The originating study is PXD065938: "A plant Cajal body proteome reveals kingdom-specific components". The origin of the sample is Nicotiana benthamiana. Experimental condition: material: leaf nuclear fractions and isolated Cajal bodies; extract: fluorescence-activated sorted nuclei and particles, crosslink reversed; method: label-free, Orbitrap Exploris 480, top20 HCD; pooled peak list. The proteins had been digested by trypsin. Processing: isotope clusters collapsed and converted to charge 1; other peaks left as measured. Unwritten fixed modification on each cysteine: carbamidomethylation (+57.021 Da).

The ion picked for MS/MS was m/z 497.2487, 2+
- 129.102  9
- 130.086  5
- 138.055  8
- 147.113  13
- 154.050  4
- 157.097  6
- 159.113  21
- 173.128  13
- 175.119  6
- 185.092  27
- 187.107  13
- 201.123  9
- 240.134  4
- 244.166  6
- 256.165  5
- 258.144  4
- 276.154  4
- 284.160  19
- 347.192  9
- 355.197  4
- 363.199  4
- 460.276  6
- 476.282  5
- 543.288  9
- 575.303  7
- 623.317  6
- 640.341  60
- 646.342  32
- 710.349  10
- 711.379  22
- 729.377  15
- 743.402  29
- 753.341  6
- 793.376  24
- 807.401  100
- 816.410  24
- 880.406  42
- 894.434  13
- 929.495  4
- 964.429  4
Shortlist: {"LSM[+15.9949]ADIAEK": 0.99}
PTMs: oxidation on M3
Molecular formula: C41H72N10O16S
Monoisotopic mass: 992.4848 Da
Explained intensity: 39%
Backbone bonds with an ion: 8 of 8
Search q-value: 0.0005
Observed mass: 992.483 Da
Stretches of unproven order: none
Matched peaks: 880.406 y8+ | 646.342 y6+ | 793.376 y7+ | 816.410 y8-CH4SO+ | 284.160 b3-CH4SO+ | 729.377 y7-CH4SO+ | 147.113 y1+ | 173.128 a2+ | 201.123 b2+ | 129.102 y1-H2O+ | 347.192 y3+ | 575.303 y5+ | 460.276 y4+ | 130.086 y1-NH3+ | 355.197 b4-CH4SO+ | 276.154 y2+ | 258.144 y2-H2O+